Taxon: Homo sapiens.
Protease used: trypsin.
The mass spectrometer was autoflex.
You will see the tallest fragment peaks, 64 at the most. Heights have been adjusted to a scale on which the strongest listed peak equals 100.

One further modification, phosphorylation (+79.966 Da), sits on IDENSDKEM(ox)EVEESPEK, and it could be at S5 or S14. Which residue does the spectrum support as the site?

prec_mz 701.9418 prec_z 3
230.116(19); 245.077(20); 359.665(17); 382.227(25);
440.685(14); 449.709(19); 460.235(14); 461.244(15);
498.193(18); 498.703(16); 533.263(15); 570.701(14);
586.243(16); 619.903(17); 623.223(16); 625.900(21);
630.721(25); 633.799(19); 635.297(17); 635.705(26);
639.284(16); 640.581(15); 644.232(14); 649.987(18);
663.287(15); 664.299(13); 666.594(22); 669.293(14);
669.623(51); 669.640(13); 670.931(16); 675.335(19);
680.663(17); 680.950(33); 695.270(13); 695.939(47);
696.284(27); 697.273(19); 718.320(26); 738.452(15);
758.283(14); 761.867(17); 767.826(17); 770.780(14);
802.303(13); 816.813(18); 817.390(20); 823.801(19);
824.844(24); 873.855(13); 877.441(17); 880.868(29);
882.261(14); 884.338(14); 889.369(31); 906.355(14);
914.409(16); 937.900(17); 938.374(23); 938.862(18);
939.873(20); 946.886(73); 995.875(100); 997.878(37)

Position of the modification: S5. Written out: IDENS(ph)DKEM(ox)EVEESPEK. With the modification on S5 there is a fit to y6^2 at 359.665, y6 at 718.320 and y7 at 817.390; with it on S14 there is not.

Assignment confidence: very strong
Fragment assignments: 359.665 [y6^2]; 460.235 [y4]; 570.701 [b9-18^2]; 635.705 [b10-17^2]; 644.232 [b10^2]; 669.293 [prec-98^3]; 695.939 [prec-18^3]; 696.284 [prec-17^3]; 718.320 [y6]; 758.283 [b12^2]; 767.826 [y13-98^2]; 816.813 [y13^2]; 817.390 [y7]; 824.844 [y14-98^2]; 873.855 [y14^2]; 889.369 [y15-98^2]; 938.374 [y15^2]; 946.886 [y16-98^2]; 995.875 [y16^2]